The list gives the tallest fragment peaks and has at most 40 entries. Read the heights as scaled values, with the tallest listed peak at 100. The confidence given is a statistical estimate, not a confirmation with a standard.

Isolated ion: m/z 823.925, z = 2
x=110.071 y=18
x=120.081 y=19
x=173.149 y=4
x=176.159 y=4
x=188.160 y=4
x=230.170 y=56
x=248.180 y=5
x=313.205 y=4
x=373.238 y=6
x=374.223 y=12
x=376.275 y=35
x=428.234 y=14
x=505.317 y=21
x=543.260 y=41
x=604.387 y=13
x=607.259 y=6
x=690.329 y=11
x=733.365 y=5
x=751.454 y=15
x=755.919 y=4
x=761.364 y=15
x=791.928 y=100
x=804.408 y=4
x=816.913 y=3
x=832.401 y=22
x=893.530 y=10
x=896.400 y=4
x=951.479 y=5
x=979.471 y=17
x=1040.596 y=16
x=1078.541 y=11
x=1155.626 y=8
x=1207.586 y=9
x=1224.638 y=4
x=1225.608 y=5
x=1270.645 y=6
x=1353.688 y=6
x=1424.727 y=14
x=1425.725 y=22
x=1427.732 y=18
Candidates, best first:
1. (tmt)-M(ox)DDFAAFVEK(tmt) | 0.99
Elemental formula: C69[13C]8H117N13[15N]2O22S | Monoisotopic mass: 1645.8427 Da | Intensity explained: 76% | Bond coverage: 8 of 9 | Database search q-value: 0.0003 | From protein: Albumin (ALB, P02768) | Species: Homo sapiens | Observed mass: 1645.835 Da | Termini: one end was not made by the enzyme
Assigned peaks:
120.08,F immonium
230.17,intact tag
376.28,y_1
428.23,b_2-CH4SO
505.32,y_2
543.26,b_3-CH4SO
604.39,y_3
607.26,b_3
690.33,b_4-CH4SO
751.45,y_4
761.36,b_5-CH4SO
791.93,parent-CH4SO^2+
832.40,b_6-CH4SO
893.53,y_6
896.40,b_6
979.47,b_7-CH4SO
1040.60,y_7
1078.54,b_8-CH4SO
1155.63,y_8
1207.59,b_9-CH4SO
1270.65,y_9

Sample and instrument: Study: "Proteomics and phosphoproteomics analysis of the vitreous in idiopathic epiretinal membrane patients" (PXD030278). The origin of the sample is Homo sapiens. Conditions of this sample: material: vitreous humor. The peptides result from digestion with trypsin. How were the spectra acquired? On Orbitrap Exploris 480, using HCD.